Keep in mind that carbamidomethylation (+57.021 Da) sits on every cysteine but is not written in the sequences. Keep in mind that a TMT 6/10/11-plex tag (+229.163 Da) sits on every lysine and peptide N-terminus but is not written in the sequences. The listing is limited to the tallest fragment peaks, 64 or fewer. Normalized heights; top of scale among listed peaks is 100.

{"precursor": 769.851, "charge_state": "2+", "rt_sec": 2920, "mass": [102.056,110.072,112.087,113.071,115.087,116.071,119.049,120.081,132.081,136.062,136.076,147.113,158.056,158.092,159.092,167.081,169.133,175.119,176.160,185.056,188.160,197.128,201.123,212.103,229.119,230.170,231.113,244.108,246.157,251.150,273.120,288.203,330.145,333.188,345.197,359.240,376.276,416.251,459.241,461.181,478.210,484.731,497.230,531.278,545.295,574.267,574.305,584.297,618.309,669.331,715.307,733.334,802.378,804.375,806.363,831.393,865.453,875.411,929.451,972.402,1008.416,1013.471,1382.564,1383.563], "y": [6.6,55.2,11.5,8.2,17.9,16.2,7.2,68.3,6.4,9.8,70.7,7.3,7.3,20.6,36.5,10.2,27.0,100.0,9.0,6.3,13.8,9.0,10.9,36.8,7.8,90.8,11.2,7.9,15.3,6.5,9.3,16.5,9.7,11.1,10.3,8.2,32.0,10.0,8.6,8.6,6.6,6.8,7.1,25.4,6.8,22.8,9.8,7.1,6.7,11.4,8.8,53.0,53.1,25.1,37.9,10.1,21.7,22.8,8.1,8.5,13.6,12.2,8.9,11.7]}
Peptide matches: {"WDSDAAWGMDR": "99%"}
Modified residues: only the fixed ones
Theoretical neutral mass: 1537.6823 Da
Intensity explained: 39%
Bond coverage: 8 of 10
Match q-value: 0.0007
Organism: Mus musculus
Observed mass: 1537.687 Da
Explained peaks:
R-NH3 immonium	112.087
y1-NH3	158.092
W immonium	159.092
y1	175.119
tag ion	230.170
y2-NH3	273.120
b1	416.251
y4-NH3	461.181
y4	478.210
b2	531.278
b3	618.309
b4	733.334
b5	804.375
y7	806.363
b6	875.411
y9	1008.416

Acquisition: Sample: Mus musculus. Recorded for this sample: strain: C57BL/6 background; material: tibialis anterior muscle; health: mixed: healthy and Duchenne muscular dystrophy models; multiplexed genotypes: wild type, mdx, mdx52 (3 mice each); fraction: IEF fraction 07. Digestion: trypsin. Measured on Q Exactive (HCD).